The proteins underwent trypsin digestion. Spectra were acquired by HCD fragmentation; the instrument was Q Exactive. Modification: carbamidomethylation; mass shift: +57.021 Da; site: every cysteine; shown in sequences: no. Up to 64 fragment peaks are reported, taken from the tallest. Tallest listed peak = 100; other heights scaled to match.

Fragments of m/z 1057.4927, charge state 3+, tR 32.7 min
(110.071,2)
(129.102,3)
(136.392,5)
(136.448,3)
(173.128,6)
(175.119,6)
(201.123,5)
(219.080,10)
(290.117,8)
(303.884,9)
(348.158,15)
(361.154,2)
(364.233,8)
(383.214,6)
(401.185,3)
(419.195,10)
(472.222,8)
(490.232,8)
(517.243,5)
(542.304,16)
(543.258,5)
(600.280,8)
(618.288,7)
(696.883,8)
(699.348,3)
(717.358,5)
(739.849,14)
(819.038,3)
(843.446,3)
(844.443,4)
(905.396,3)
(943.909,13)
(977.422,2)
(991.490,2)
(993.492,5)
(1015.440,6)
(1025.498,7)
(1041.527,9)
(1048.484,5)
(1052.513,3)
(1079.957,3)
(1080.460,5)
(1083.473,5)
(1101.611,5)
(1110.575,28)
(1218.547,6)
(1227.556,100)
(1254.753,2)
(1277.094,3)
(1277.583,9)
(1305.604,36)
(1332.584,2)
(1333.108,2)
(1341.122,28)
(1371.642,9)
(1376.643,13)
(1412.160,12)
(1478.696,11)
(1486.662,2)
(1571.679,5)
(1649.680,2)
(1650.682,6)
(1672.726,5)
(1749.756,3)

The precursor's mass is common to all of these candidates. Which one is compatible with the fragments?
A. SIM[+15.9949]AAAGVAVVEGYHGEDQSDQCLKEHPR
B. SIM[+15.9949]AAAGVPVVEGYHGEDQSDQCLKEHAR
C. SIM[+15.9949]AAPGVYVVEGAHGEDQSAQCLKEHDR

Option B, SIM[+15.9949]AAAGVPVVEGYHGEDQSDQCLKEHAR.

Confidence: almost certain, 99%
Assigned peaks: 110.071 = Imm-H; 173.128 = a_2; 175.119 = y_1; 201.123 = b_2; 219.080 = int. M[+15.9949]A; 290.117 = int. M[+15.9949]AA; 348.158 = b_3; 361.154 = int. M[+15.9949]AAA; 383.214 = y_3; 401.185 = b_4-18; 419.195 = b_4; 472.222 = b_5-18; 490.232 = b_5; 543.258 = b_6-18; 600.280 = b_7-18; 618.288 = b_7; 699.348 = b_8-18; 717.358 = b_8; 905.396 = y_15^2; 1015.440 = y_17^2; 1041.527 = y_8; 1079.957 = y_18^2; 1080.460 = y_18^2+i; 1218.547 = y_21-18^2; 1227.556 = y_21^2; 1277.094 = y_22^2; 1305.604 = y_23^2; 1341.122 = y_24^2; 1371.642 = y_11; 1376.643 = y_25^2; 1412.160 = y_26^2; 1486.662 = y_12; 1672.726 = y_14